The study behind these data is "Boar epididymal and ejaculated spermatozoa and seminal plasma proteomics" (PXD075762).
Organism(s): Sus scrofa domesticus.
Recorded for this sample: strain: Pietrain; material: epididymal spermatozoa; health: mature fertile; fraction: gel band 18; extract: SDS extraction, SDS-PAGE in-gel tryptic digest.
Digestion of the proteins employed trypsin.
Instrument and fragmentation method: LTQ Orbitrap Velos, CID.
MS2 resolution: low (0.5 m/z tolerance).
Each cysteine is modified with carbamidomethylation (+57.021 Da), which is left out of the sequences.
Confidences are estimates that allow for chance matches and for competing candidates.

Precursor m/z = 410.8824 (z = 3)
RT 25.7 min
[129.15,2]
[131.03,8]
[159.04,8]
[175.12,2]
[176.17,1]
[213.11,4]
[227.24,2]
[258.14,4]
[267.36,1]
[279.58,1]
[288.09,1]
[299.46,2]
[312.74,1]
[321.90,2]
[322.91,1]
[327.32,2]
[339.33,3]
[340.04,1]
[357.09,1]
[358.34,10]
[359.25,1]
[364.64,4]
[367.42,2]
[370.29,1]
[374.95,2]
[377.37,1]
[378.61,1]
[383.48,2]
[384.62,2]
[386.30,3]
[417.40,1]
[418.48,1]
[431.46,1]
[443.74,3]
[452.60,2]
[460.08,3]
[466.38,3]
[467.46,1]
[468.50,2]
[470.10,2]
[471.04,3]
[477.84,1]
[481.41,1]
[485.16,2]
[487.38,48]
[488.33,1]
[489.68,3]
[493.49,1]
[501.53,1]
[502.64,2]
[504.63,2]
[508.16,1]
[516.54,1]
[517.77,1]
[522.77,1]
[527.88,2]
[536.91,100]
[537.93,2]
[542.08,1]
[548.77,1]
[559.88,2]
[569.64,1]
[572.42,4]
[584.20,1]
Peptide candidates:
1. SAVSDEEPKLR 99%
Mods: none; Molecular formula: C51H87N15O20; Monoisotopic mass: 1229.6252 Da; Precursor mass error: +0.2 ppm; Matched intensity: 69%; Backbone bonds with an ion: 6 of 10; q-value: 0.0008; Protein: Maestro heat like repeat family member 2B (MROH2B, A0A4X1T1L3); Protein positions: 339-349; Organism: Sus scrofa; Order not fixed by the main ion series: E6-L10
Fragment annotation:
m/z 131.03: a2
m/z 159.04: b2
m/z 175.12: y1
m/z 258.14: b3
m/z 358.34: y9(3+)
m/z 386.30: y6(2+)
m/z 443.74: y7(2+)
m/z 460.08: b5
m/z 487.38: y8(2+)
m/z 536.91: y9(2+)
m/z 572.42: y10(2+)